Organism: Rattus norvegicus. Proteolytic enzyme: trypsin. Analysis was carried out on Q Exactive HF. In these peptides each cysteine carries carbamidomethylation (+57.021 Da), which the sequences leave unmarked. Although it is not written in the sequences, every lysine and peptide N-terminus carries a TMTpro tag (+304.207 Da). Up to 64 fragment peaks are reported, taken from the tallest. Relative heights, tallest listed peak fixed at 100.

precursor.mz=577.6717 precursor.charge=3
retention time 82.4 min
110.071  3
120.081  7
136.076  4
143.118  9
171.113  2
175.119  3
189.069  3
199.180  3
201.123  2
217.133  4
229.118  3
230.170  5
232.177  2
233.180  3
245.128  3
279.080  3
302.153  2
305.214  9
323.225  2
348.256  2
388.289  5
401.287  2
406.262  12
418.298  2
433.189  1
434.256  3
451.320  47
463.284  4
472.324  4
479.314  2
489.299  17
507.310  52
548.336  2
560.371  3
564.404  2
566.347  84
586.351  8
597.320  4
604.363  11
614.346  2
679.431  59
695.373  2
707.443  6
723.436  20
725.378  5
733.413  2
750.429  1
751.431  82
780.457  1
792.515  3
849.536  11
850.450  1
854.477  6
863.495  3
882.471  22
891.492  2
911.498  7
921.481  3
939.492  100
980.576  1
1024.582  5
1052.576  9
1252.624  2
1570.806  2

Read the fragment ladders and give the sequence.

From precursor m/z 577.6717 and charge 3+, the neutral mass comes to 1729.993 Da.

y series | from C-terminus | start H2O + H+ (19.018):
y1 451.320: +432.302 = K(+304.21)
y2 566.347: +115.027 = D
y3 679.431: +113.084 = L/I
y4 792.515: +113.084 = L/I
y5 849.536: +57.021 = G
y6 980.576: +131.040 = M
Beyond the last y ion, up to the whole peptide (MH+): 750.42 = residues not identified by this step

Here is the b series, read from the N-terminus and starting from a proton (1.007):
b1 406.262: +405.255 = T with the terminal +304.21
b2 507.310: +101.048 = T
b3 604.363: +97.053 = P
b4 751.431: +147.068 = F
b5 882.471: +131.040 = M
b6 939.492: +57.021 = G
b7 1052.576: +113.084 = L/I
End of the b ladder to MH+ - H2O: 660.41 = residues not identified by this step

The matched peptide is TTPFMGIIDK, calculated mass 1729.993 Da. Caveat: nothing in these steps tells L from I.

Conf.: very high, 99%
Peak identities: {"120.08": "immonium F", "143.12": "internal-GI-CO", "171.11": "internal-GI", "189.07": "internal-MG", "201.12": "internal-ID-CO", "217.13": "internal-PF-CO", "229.12": "internal-ID", "245.13": "internal-PF", "302.15": "internal-MGI", "305.21": "tag ion", "406.26": "b1", "433.19": "internal-PFMG", "451.32": "y1", "479.31": "a2", "489.30": "b2-H2O", "507.31": "b2", "548.34": "y2-H2O", "566.35": "y2", "586.35": "b3-H2O", "604.36": "b3", "679.43": "y3", "723.44": "a4", "733.41": "b4-H2O", "751.43": "b4", "792.52": "y4", "849.54": "y5", "854.48": "a5", "882.47": "b5", "911.50": "a6", "921.48": "b6-H2O", "939.49": "b6", "980.58": "y6", "1024.58": "a7", "1052.58": "b7"}